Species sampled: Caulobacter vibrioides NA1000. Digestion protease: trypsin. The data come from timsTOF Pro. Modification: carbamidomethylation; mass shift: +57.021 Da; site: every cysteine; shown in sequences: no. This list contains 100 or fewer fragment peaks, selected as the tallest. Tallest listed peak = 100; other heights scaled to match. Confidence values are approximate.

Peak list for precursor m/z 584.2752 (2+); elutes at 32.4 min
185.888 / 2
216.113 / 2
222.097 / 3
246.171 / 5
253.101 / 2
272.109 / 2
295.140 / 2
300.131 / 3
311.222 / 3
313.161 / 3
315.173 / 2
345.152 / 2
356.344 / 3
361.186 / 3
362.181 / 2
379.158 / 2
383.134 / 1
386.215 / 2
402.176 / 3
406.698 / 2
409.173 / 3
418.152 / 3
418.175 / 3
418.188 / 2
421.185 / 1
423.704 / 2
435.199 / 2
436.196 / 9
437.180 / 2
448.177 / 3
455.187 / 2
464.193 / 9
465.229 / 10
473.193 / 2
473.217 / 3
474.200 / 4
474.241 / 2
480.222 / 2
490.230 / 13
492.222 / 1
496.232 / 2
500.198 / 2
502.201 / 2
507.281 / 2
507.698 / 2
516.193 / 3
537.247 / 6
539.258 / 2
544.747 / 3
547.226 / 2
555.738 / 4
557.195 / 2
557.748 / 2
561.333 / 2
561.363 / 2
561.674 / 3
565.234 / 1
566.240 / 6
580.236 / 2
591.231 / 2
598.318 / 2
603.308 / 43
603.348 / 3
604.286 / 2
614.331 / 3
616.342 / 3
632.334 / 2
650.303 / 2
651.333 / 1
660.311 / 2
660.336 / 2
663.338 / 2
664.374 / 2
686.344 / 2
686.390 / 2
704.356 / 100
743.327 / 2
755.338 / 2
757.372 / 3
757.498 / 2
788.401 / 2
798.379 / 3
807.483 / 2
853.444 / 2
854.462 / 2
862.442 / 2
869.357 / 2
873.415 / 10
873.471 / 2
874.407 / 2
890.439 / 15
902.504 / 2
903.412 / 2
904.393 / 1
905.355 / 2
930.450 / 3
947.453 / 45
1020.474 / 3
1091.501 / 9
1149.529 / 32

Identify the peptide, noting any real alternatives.
GYGWTIEDAR, probability 99%

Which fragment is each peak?
y6+ 704.356, y8+ 947.453, y5+ 603.308, y7+ 890.439, y4+ 490.230, y7-NH3+ 873.415, y8-H2O++ 465.229, b4+ 464.193, a4+ 436.196, a5+ 537.247, y3+ 361.186, y8++ 474.241, b6-H2O+ 660.311, y6-H2O+ 686.344, b5-H2O+ 547.226, y4-NH3+ 473.193, b5+ 565.234, b8-H2O+ 904.393

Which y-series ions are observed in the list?
y3, y4, y5, y6, y7 and y8.

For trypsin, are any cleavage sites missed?
None were missed.

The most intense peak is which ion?
m/z 704.356 is due to y6+, that is, the last 6 residues (TIEDAR), charge 1+.